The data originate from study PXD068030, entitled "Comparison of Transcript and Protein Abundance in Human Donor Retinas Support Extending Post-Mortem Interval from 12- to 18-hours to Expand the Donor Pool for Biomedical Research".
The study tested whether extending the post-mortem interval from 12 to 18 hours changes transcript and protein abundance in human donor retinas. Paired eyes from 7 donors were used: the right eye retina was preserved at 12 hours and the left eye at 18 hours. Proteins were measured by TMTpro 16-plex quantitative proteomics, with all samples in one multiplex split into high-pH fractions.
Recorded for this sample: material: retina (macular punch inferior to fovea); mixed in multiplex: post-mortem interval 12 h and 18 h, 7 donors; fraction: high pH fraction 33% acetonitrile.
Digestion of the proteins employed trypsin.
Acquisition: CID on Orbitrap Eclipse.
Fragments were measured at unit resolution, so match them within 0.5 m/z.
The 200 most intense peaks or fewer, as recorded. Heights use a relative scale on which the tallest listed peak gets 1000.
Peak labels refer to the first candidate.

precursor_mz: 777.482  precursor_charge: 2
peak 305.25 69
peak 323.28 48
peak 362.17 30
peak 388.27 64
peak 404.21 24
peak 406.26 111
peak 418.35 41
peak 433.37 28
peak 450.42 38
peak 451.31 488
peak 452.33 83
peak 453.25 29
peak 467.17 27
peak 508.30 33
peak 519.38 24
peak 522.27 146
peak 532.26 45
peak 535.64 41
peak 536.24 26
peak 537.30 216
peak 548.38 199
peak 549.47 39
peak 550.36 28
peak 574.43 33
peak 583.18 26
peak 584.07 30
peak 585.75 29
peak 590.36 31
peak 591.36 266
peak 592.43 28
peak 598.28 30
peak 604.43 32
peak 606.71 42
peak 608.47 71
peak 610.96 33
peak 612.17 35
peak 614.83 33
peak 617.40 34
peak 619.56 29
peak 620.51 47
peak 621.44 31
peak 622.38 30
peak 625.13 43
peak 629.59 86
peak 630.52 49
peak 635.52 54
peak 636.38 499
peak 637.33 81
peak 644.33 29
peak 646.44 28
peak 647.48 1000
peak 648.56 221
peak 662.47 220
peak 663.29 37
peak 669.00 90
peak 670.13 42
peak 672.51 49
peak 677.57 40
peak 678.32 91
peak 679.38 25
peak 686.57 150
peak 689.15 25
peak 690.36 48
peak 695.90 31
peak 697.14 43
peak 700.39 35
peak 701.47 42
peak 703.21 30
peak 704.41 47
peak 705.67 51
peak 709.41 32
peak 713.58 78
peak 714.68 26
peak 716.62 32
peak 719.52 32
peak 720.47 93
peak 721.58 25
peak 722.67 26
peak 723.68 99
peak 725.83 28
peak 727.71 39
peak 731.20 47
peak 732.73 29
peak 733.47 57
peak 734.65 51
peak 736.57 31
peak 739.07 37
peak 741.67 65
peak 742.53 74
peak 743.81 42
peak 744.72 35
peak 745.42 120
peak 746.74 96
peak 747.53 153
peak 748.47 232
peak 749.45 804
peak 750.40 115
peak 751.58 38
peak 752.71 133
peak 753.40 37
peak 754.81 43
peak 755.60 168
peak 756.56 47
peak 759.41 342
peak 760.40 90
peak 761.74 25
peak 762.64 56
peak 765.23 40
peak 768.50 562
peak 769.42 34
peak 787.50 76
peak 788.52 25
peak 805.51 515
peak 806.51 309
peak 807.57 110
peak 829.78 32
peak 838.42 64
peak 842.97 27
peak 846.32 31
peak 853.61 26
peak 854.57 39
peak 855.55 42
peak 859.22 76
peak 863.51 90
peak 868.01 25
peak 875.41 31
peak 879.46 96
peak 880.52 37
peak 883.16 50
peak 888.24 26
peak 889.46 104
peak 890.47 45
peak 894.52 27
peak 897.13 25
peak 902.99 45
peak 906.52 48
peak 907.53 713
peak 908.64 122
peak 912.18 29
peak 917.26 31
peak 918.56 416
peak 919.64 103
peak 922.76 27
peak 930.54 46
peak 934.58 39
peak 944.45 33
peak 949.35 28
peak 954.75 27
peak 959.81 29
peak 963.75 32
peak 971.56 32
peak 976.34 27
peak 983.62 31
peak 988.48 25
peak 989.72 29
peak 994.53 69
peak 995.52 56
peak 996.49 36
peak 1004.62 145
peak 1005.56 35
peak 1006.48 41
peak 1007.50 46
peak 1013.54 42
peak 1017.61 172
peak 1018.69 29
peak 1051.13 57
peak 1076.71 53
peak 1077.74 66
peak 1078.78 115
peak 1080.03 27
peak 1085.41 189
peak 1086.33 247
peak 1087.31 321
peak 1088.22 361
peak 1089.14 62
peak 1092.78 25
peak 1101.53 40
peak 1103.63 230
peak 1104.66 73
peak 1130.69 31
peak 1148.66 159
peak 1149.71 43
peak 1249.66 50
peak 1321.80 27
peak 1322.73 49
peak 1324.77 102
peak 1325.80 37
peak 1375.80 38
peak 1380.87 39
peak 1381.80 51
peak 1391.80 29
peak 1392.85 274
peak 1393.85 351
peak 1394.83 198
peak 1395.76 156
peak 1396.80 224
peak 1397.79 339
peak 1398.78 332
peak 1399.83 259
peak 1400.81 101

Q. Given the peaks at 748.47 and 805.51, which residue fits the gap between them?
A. The gap equals 57.04 and corresponds to glycine (G), which has a residue mass of 57.02.

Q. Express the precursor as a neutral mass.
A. From (m/z − 1.00728) × 2 we get 1552.949 Da.

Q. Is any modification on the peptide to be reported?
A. Yes. Modification(s): a TMTpro tag on the N-terminus and a TMTpro tag on K9.

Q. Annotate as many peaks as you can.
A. 451.31 (y1 +K[TMTpro]), 647.48 (y3 +PV), 748.47 (y4 +T), 805.51 (y5 +G), 918.56 (y6 +L), 1017.61 (y7 +V), 1148.66 (y8 +M), 406.26 (b1 +[TMTpro]-T), 537.30 (b2 +M), 636.38 (b3 +V), 749.45 (b4 +L), 907.53 (b6 +GT), 1004.62 (b7 +P), 1103.63 (b8 +V), 787.50 (y5-H2O), 1130.69 (y8-H2O), 519.38 (b2-H2O), 889.46 (b6-H2O), 768.50 (precursor-H2O^2), 452.33 (y1 isotope), 637.33 (b3 isotope), 648.56 (y3 isotope), 750.40 (b4 isotope), 890.47 (b6-H2O isotope), 908.64 (b6 isotope), 919.64 (y6 isotope), 1005.56 (b7 isotope), 1018.69 (y7 isotope), 1104.66 (b8 isotope), 1149.71 (y8 isotope)

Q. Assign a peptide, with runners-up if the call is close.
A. [TMTpro]-TMVLGTPVK[TMTpro], 99%

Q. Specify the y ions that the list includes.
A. y1, y3, y4, y5, y6, y7 and y8.